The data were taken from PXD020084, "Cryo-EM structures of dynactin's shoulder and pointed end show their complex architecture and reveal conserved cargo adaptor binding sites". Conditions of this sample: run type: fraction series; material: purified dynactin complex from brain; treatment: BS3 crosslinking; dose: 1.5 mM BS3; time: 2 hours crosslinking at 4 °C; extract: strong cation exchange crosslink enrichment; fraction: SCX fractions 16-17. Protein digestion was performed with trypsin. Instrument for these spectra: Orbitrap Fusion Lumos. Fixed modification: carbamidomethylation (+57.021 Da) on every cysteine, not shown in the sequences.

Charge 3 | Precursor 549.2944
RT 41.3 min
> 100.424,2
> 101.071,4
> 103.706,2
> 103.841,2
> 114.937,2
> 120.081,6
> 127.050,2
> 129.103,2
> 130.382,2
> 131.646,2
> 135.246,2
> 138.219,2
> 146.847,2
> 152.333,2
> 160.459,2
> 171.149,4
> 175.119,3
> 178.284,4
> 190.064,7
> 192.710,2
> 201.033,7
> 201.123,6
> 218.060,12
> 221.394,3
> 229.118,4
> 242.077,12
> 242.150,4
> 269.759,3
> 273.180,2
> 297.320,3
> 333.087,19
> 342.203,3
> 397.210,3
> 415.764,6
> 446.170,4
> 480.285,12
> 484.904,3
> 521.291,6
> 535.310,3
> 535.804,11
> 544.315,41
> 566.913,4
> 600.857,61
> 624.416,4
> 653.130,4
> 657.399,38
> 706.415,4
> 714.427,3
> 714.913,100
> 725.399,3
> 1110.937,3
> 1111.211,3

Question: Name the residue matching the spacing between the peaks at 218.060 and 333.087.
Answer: The interval measures 115.027 and matches aspartate (D), residue mass 115.027.

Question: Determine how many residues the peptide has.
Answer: Its length is 14 residues.

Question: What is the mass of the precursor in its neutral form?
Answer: Using (m/z − 1.00728) × 3, the mass is 1644.861 Da.

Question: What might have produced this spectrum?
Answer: GCDLLQEVSVTIRR
Confidence in the match: 99%
Other candidates: nothing close

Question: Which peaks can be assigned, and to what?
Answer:
mz,ion
101.071,immonium Q
175.119,y1
190.064,a2
201.123,internal-VT
218.060,b2
229.118,internal-DL
242.150,internal-LQ
273.180,y4++
333.087,b3
342.203,internal-DLL
415.764,y7++
446.170,b4
480.285,y8++
535.310,y9-H2O++
535.804,y9-NH3++
544.315,y9++
600.857,y10++
657.399,y11++
714.427,y6-NH3
714.913,y12++